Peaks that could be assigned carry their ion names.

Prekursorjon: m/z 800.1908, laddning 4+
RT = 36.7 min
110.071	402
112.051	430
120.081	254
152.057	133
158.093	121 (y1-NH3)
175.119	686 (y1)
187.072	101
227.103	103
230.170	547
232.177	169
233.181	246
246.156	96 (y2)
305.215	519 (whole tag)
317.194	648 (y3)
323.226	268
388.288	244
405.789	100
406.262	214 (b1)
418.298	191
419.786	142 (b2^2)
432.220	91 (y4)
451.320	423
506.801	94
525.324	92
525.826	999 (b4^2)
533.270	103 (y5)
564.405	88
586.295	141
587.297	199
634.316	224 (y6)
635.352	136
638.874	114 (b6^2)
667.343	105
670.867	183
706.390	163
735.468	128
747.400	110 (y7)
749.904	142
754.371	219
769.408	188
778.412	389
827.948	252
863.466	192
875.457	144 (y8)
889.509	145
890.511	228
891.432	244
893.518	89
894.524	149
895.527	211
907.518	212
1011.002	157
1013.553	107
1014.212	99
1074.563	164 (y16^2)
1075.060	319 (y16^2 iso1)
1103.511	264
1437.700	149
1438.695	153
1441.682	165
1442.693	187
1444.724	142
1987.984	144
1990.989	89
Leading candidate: [TMTpro]-TK[TMTpro]PDPEVEEQEK[TMTpro]QLTTDAAR, near certain, 99%
Mods: a TMTpro tag on the N-terminus, a TMTpro tag on K2 and a TMTpro tag on K12
Calculated monoisotopic mass: 3196.7397 Da
Error: -1.8 ppm
Bonds covered: 12 of 19
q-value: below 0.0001
Protein match: Mediator of RNA polymerase II transcription subunit 8 (MED8, Q96G25)
Protein positions: 111-130
Protein's organism: Homo sapiens
Observed mass: 3196.734 Da

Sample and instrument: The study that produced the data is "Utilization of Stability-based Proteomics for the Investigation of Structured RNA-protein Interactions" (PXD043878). Organism of origin: Homo sapiens. Recorded for this sample: strain: LNCaP; material: nuclear lysate. Protease used: trypsin. Spectra from Orbitrap Exploris 480, fragmentation method HCD.